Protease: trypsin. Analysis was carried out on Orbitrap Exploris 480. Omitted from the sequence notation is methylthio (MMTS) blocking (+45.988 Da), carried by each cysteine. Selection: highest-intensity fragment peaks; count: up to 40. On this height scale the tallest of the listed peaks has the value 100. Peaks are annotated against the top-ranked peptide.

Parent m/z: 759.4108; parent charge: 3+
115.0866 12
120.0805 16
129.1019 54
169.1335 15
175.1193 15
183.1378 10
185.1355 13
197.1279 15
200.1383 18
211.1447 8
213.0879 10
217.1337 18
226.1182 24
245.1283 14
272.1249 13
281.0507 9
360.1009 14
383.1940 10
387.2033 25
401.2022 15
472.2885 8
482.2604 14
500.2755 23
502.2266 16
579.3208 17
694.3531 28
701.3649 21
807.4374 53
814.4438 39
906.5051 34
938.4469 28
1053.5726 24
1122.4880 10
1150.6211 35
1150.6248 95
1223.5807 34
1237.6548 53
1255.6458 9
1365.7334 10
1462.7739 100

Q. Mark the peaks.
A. Imm-F (120.0805) | y1 (175.1193) | b2 (200.1383) | int(LP) (211.1447) | int(DP) (213.0879) | y3-NH3^2 (217.1337) | int(PQ) (226.1182) | int(PF) (245.1283) | int(PFAA) (387.2033) | y4 (579.3208) | y5 (694.3531) | b7 (701.3649) | y6 (807.4374) | b8 (814.4438) | y7 (906.5051) | y8 (1053.5726) | y9 (1150.6248) | y10 (1237.6548) | y11 (1365.7334) | y12 (1462.7739)

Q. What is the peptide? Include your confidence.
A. AKDPFAALPQSPFVLDEFKR
Probability correct: 0.99

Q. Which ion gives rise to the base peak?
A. The peak at m/z 1462.7739 belongs to y12, i.e. the last 12 residues (PQSPFVLDEFKR), charge 1+.

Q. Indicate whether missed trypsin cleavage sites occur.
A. Yes, 2; the enzyme did not cut after K2 and K19.

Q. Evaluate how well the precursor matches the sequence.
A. Taking 759.4073 as the calculated m/z, the error equals +4.6 ppm.

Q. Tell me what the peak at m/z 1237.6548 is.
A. m/z 1237.6548: y10, the last 10 residues (SPFVLDEFKR), charge 1+.